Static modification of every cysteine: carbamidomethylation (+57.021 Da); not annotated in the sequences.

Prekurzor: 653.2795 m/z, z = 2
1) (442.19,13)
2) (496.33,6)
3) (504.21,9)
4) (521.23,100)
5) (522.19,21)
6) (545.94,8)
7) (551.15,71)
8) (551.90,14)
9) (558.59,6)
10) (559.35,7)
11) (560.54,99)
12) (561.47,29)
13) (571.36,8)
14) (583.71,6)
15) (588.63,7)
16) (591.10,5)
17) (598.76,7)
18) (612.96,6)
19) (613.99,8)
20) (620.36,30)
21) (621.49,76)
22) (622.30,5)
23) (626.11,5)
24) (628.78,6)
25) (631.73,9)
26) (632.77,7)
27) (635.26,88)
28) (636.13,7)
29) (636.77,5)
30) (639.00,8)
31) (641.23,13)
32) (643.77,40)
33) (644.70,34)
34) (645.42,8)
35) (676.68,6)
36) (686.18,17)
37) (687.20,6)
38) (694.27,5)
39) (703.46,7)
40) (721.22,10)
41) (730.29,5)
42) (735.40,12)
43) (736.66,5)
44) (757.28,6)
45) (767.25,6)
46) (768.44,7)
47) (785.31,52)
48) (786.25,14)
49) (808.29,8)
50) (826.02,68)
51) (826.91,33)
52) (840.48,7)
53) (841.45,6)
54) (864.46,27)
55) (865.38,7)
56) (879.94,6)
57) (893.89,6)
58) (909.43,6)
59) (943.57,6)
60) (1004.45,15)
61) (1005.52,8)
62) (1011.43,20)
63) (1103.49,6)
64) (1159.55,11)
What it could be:
1) M(ox)FM(ox)EDVPNYK, probability 99%
Precursor error: +2.1 ppm; Share of listed intensity explained: 30%; Cleavages seen: 6 of 9; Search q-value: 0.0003; Precursor neutral mass: 1304.544 Da; Residues the ladder does not order: M1-F2, P7-Y9
Fragment matches:
521.23: y4
620.36: y5
735.40: y6
864.46: y7
1011.43: y8
442.19: b3
686.18: b5
785.31: b6
1159.55: b9
504.21: y4-NH3
767.25: b6-H2O
757.28: a6
522.19: y4 13C
687.20: b5 13C
786.25: b6 13C
865.38: y7 13C

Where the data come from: Taxonomy: Ceratopteris richardii. Conditions of this sample: run type: fraction series; material: frond extract; extract: native extract, size exclusion chromatography. Digestion: trypsin. Data were collected on Orbitrap Fusion. Fragment tolerance: 0.5 m/z.